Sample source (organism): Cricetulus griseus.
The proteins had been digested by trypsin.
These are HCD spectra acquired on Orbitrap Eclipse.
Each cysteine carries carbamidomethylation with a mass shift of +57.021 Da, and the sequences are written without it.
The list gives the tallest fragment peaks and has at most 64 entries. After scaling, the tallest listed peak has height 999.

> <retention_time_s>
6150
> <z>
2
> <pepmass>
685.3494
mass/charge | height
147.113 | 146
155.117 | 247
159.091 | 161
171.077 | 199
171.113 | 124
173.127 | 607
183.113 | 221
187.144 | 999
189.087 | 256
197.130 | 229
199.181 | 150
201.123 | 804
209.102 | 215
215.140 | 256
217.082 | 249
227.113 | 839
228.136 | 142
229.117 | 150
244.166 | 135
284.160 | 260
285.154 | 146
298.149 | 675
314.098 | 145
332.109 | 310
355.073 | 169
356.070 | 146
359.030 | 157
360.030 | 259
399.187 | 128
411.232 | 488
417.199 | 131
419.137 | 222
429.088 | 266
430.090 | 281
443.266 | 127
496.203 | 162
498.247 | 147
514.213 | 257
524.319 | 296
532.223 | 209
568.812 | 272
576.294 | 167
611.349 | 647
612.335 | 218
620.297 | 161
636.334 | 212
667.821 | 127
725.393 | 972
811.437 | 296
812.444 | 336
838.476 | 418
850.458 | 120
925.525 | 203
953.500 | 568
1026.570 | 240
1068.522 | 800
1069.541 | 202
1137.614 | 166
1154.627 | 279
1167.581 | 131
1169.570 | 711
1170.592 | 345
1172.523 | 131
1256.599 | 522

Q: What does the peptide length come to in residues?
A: The peptide is 13 residues long.

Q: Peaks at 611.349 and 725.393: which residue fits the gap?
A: The gap equals 114.044 and corresponds to asparagine (N), which has a residue mass of 114.043.

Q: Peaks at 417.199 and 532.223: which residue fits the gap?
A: gap=115.024; residue=aspartate (D); residue mass=115.027

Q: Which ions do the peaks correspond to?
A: 227.113 [y2] | 298.149 [y3] | 411.232 [y4] | 524.319 [y5] | 611.349 [y6] | 725.393 [y7] | 838.476 [y8] | 953.500 [y9] | 1068.522 [y10] | 1169.570 [y11] | 1256.599 [y12] | 201.123 [b2] | 417.199 [b4] | 532.223 [b5] | 209.102 [y2-H2O] | 576.294 [y11-H2O 2+] | 620.297 [y12-NH3 2+] | 183.113 [b2-H2O] | 284.160 [b3-H2O] | 399.187 [b4-H2O] | 514.213 [b5-H2O] | 173.127 [a2] | 171.077 [ST-H2O internal] | 189.087 [ST internal] | 217.082 [TD internal] | 228.136 [LN internal] | 229.117 [DL internal] | 314.098 [TDD-H2O internal] | 332.109 [TDD internal] | 419.137 [STDD internal]

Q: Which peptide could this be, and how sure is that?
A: LSTDDLNSLIAHA
Probability: 0.99

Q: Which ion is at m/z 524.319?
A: It is y5 at m/z 524.319: the last 5 residues (LIAHA), charge 1+.

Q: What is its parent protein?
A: MICOS complex subunit MIC60 (Immt, A0A9J7GG24), residues 391 to 403; number of other genes with the same peptide: 1.

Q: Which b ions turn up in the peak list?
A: b2, b4 and b5.

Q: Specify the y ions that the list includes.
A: y2, y3, y4, y5, y6, y7, y8, y9, y10, y11 and y12.